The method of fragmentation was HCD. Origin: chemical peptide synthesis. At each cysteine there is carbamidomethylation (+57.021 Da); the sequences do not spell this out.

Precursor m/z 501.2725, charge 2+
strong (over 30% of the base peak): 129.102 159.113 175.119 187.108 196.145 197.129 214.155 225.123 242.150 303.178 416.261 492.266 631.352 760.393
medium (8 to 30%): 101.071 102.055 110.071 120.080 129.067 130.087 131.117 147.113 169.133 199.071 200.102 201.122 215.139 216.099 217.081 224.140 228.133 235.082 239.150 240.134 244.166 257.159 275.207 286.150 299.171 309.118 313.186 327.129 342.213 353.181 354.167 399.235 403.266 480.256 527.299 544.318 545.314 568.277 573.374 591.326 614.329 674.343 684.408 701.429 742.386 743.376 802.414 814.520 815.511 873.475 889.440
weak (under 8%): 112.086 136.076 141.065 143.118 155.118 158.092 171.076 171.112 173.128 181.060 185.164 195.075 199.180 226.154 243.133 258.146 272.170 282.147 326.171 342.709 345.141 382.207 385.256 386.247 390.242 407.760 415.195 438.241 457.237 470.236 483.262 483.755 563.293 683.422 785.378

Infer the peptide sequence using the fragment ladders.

Taking the precursor at m/z 501.2725 with its charge of 2+, we get a neutral mass of 1000.530 Da.

y ions: C-terminus first, starting mass water plus a proton (19.018):
y1 175.119: +156.101 = R
y2 303.178: +128.059 = Q
y3 416.261: +113.083 = L/I
y4 544.318: +128.057 = Q
y5 631.352: +87.034 = S
y6 760.393: +129.041 = E
y7 873.475: +113.082 = L/I
Remaining mass between the last y ion and MH+: 128.06 = Q

The spectrum matches QLESQLQR, whose calculated mass is 1000.530 Da. Note that the steps do not separate L from I.

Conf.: 0.99
Identified fragments:
101.07,a1
102.06,imm(E)
112.09,imm(R-NH3)
158.09,y1-NH3
175.12,y1
199.07,internal-ES-H2O
214.16,a2
215.14,internal-LE-CO
216.10,internal-SQ
217.08,internal-ES
224.14,b2-H2O
225.12,b2-NH3
242.15,b2
243.13,internal-LE
286.15,y2-NH3
303.18,y2
327.13,internal-ESQ-H2O
345.14,internal-ESQ
353.18,b3-H2O
354.17,b3-NH3
399.24,y3-NH3
416.26,y3
457.24,internal-SQLQ
492.27,parent-H2O++
527.30,y4-NH3
544.32,y4
568.28,b5-H2O
614.33,y5-NH3
631.35,y5
742.39,y6-H2O
760.39,y6
873.48,y7